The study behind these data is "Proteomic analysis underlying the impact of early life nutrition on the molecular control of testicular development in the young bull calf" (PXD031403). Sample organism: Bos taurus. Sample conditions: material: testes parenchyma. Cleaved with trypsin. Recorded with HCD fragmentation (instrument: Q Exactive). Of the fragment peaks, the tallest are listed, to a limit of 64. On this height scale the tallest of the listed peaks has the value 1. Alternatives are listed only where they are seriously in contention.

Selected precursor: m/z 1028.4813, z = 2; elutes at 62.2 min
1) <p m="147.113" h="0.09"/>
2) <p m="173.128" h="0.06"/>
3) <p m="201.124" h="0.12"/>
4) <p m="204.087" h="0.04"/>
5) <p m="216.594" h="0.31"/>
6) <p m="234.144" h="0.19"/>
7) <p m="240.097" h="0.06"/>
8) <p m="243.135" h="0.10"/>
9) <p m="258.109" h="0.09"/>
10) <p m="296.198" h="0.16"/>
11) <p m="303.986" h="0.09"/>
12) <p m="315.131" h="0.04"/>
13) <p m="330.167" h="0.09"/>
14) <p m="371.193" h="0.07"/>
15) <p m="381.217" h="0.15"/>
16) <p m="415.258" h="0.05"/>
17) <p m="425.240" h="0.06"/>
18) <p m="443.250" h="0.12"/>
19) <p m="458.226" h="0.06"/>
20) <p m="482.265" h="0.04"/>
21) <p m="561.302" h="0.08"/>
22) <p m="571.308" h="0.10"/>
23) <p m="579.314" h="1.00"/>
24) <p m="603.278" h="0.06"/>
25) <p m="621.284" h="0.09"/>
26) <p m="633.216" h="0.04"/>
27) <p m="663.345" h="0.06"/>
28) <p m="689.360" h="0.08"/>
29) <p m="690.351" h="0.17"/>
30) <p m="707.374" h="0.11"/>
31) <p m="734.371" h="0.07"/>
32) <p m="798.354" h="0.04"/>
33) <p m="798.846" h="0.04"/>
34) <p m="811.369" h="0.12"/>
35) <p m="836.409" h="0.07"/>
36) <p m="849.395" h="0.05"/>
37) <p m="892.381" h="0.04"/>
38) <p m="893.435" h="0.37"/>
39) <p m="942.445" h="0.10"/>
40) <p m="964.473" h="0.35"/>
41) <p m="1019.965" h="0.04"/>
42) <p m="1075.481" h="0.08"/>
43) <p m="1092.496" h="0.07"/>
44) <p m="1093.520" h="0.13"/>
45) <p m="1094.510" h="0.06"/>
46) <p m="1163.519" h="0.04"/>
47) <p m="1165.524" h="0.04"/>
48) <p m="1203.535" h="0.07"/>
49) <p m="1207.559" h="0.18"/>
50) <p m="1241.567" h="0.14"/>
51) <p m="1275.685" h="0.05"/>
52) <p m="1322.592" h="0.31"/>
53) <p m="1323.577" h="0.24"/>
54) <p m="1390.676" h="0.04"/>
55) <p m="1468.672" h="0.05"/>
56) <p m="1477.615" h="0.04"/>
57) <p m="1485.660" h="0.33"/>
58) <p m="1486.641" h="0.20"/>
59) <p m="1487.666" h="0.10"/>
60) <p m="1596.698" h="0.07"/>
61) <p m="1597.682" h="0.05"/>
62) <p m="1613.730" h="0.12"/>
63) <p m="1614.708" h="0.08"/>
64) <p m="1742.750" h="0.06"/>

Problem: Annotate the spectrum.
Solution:
147.113 y(1)
173.128 a(2)
201.124 b(2)
234.144 y(2)
240.097 int. EQ-H2O
243.135 int. LE
258.109 int. EQ
296.198 b(3)-H2O
315.131 int. NEA
330.167 int. SLE
371.193 int. LEQ
381.217 y(3)
415.258 a(4)
425.240 b(4)-H2O
443.250 b(4)
458.226 int. SLEQ
482.265 y(4)
561.302 y(5)-H2O
571.308 b(5)
579.314 y(5)
689.360 y(6)-H2O
690.351 y(6)-NH3
707.374 y(6)
734.371 b(6)
798.354 y(14)-H2O++
798.846 y(14)-NH3++
836.409 y(7)
849.395 b(7)
893.435 y(8)
964.473 y(9)
1019.965 prec-NH3++
1092.496 b(9)
1093.520 y(10)
1163.519 b(10)
1207.559 y(11)
1322.592 y(12)
1485.660 y(13)
1596.698 y(14)-NH3
1613.730 y(14)
1742.750 y(15)

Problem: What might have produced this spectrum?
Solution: LSLEQYDNEAGEQPTFSK (prob. 0.99)

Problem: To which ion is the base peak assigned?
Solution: The signal at m/z 579.314 is annotated y(5): the last 5 residues (PTFSK), charge 1+.

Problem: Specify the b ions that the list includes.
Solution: b2, b4, b5, b6, b7, b9 and b10.